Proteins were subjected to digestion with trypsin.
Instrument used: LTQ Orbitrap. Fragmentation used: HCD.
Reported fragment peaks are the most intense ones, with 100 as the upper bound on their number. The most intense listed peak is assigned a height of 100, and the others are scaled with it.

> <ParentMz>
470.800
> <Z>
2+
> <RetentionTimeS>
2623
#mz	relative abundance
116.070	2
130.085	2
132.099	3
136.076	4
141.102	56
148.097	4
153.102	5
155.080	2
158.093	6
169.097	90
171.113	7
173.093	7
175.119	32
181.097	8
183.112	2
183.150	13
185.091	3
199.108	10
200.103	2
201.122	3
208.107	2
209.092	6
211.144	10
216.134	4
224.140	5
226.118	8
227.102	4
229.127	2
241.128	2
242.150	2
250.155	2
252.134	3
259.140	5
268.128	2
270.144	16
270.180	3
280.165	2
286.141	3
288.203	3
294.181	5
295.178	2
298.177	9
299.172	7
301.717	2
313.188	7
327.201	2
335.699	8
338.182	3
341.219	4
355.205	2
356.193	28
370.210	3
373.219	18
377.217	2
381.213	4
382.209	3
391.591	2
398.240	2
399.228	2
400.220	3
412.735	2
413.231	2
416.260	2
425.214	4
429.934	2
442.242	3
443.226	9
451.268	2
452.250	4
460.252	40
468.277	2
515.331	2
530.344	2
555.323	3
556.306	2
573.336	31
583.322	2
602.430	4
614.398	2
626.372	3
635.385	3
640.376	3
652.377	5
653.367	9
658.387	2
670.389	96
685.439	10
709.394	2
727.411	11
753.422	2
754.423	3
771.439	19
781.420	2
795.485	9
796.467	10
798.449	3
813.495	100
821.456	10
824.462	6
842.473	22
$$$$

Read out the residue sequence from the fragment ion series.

The precursor is at m/z 470.800, its charge is 2+, and its neutral mass is 939.585 Da.

The y series is read from the C-terminus and starts from water plus a proton (19.018):
y1 175.119: +156.101 = R
y? 416.260: +241.141 = a mass that would fit L/I + Q
y? 515.331: +99.071 = V
y? 614.398: +99.067 = V
y? 685.439: +71.041 = A
y? 813.495: +128.056 = Q
Between the last y ion and the whole peptide (MH+): 127.10 = V with the terminal +28.03

Combined: (+28.03)-VQAVV(241.141 Da)R. These steps give only the mass of each gap.

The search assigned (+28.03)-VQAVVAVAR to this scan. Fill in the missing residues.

AVA weighs 241.143, for the gap of 241.141.
The whole peptide comes to 939.587 Da, against 939.585 measured.

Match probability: 90%
Peak annotations:
mz,ion
158.093,y1-NH3
175.119,y1
229.127,y2-NH3
327.201,b3
416.260,y4
515.331,y5
614.398,y6
685.439,y7
796.467,y8-NH3
813.495,y8